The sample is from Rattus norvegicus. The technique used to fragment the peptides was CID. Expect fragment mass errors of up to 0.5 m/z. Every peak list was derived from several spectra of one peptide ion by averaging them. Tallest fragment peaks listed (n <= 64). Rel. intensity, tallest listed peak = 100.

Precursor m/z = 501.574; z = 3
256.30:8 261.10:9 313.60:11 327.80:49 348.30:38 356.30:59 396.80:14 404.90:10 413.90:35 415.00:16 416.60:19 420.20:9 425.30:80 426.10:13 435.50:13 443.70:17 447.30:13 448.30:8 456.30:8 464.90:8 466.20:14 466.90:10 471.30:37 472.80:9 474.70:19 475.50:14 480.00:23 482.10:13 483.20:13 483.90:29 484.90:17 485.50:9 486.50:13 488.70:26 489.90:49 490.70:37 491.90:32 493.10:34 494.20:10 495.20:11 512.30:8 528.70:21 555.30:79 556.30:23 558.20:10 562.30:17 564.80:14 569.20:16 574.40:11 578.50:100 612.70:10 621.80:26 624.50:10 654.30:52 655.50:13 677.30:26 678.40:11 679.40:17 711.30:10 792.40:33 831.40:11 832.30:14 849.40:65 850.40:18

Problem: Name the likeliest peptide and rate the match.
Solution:
  RVPSDVGDDDVSNK (confidence 0.99)

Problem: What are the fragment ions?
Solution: 256.30 b2, 261.10 y2, 327.80 b6(2+), 348.30 y3, 356.30 b7(2+), 396.80 y7(2+), 413.90 b8(2+), 425.30 y8(2+), 447.30 y4, 471.30 b9(2+), 474.70 y9(2+), 528.70 b10(2+), 555.30 b5, 556.30 b5 13C, 562.30 y5, 578.50 b11(2+), 621.80 b12(2+), 624.50 y12(2+), 654.30 b6, 677.30 y6, 678.40 y6 13C, 792.40 y7, 849.40 y8, 850.40 y8 13C

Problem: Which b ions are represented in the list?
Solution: b2, b5, b6, b7, b8, b9, b10, b11 and b12.

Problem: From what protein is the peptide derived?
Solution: Syndecan-4 (Sdc4, P34901), residues 119 to 132.

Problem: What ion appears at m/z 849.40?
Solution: Identity of m/z 849.40: y8 - the last 8 residues (GDDDVSNK), charge 1+.

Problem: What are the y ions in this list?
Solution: y2, y3, y4, y5, y6, y7, y8, y9 and y12.